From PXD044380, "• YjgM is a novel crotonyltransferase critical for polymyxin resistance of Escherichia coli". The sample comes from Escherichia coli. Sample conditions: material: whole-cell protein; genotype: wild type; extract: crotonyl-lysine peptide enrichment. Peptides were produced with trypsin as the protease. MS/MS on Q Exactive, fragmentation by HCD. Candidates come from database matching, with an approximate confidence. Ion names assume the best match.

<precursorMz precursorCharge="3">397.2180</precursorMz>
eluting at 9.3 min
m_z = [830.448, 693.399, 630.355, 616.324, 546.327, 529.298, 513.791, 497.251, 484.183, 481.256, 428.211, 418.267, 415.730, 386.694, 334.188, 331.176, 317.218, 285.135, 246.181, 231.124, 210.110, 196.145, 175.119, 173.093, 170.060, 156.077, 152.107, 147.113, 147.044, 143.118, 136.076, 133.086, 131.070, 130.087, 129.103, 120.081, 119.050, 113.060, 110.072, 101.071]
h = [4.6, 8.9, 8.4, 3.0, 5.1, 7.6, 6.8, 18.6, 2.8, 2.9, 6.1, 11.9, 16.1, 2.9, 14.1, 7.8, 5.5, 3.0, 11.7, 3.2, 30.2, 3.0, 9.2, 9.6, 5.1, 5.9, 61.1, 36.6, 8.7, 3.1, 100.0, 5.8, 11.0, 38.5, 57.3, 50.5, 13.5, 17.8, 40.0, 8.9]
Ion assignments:
y1 +K	147.113
y2 +V	246.181
y3 +A	317.218
y4 +T	418.267
y5 +Q	546.327
y6 +F	693.399
y7 +H	830.448
y7^2+	415.730
y8^2+ +K(cr)	513.791
b3 +YK(cr)H	497.251
b5^2+ +FQ	386.694
y1-H2O	129.103
y1-NH3	130.087
y5-NH3	529.298
b6-H2O^2+	428.211
int TA	173.093
int HF	285.135
int K(cr)H	334.188
int K(cr)HF	481.256
imm Q	101.071
imm H	110.072
imm F	120.081
imm Y	136.076
Best match: YK(cr)HFQTAVK
Match probability: 0.90
PTMs: crotonylation on K2; Calculated monoisotopic mass: 1188.6291 Da; Explained intensity: 70%; Bonds covered: 8 of 8; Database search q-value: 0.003; Measured neutral mass: 1188.632 Da; Termini: one end was not made by the enzyme; Order not shown by the fragments: none